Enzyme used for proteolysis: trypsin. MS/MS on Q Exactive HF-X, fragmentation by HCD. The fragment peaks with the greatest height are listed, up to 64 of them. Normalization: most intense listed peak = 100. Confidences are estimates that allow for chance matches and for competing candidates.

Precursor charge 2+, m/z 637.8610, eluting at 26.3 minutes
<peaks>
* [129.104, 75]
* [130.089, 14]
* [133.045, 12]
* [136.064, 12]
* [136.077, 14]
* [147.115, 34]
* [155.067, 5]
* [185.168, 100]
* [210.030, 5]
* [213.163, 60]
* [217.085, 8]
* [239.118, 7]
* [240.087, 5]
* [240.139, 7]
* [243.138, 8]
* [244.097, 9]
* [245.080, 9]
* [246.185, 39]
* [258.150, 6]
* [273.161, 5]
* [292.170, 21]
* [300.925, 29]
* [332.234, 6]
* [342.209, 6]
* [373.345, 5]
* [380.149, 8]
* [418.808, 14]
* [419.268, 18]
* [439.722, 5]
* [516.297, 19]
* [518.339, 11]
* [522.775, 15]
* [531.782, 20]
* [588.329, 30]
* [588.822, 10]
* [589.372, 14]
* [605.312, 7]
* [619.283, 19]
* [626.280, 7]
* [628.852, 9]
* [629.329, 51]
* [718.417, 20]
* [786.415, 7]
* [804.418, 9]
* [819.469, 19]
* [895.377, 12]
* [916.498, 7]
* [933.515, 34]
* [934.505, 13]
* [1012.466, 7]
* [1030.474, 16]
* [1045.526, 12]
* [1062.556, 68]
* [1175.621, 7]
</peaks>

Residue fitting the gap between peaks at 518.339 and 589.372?
The difference is 71.033, which corresponds to alanine (A), residue mass 71.037.

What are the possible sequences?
{"VLENTEAVSGKK": "99%"}

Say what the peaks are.
y1 at 147.115; y3 at 332.234; y4 at 419.268; y5 at 518.339; y6 at 589.372; y7 at 718.417; y8 at 819.469; y9 at 933.515; y10 at 1062.556; y10++ at 531.782; y11++ at 588.329; b2 at 213.163; b3 at 342.209; y1-H2O at 129.104; y1-NH3 at 130.089; y9-NH3 at 916.498; y10-NH3 at 1045.526; y10-H2O++ at 522.775; a2 at 185.168; prec-H2O++ at 628.852; int. AVS-H2O at 240.139; int. LE at 243.138; int. EN at 244.097; int. AVS at 258.150; int. SGK at 273.161